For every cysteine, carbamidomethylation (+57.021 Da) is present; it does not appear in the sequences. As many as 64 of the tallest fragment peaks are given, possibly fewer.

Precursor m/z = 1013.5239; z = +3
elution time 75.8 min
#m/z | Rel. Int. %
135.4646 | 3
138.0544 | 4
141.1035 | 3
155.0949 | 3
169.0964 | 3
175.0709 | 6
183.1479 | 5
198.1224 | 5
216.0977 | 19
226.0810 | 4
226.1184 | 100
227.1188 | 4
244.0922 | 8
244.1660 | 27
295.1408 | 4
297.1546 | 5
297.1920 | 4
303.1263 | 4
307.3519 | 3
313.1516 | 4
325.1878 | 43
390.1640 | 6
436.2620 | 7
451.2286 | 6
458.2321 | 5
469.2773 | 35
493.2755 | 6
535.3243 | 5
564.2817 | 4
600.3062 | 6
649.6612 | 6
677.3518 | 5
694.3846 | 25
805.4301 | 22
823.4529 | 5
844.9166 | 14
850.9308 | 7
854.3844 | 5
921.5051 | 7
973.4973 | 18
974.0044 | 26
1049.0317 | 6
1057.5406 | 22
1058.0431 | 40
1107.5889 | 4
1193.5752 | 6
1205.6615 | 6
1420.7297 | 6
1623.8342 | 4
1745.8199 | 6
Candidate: SSSQPLPQVPAPAQSQTQFHVQPQPQPK via the M+1 peak
Probability: 90%
Modified residues: none | Explained intensity: 58% | Cleavages seen: 10 of 27 | Source protein: Zyxin (ZYX, Q15942) | Position in protein: 204-231
Explained peaks:
  244.1660 y2
  469.2773 y4
  694.3846 y6
  921.5051 y8
  1205.6615 y10
  973.4973 y17 2+
  1057.5406 y19 2+
  175.0709 b2
  390.1640 b4
  600.3062 b6
  677.3518 y6-NH3
  805.4301 y7-NH3
  1049.0317 y19-NH3 2+
  244.0922 b3-H2O
  295.1408 internal SQP-H2O
  297.1546 internal PAQ
  313.1516 internal SQP
  325.1878 internal PQV
  451.2286 internal QPQP
  493.2755 internal PQVPA
  535.3243 internal PLPQV
  974.0044 y17 2+ 13C
  1058.0431 y19 2+ 13C

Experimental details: The sample is from Homo sapiens. Quiescent primary human fibroblasts were switched to isotopically labeled amino acid medium to check that the precursor amino acid pool is fully labeled before the first time point of a protein turnover study. Wild-type cells were collected at several times after the switch to follow the isotopic labeling of peptides. Recorded for this sample: strain: primary fibroblasts; material: cell pellet; genotype: wild type; time: 4 days of labeling; growth state: confluent quiescent. The fragmentation method was HCD.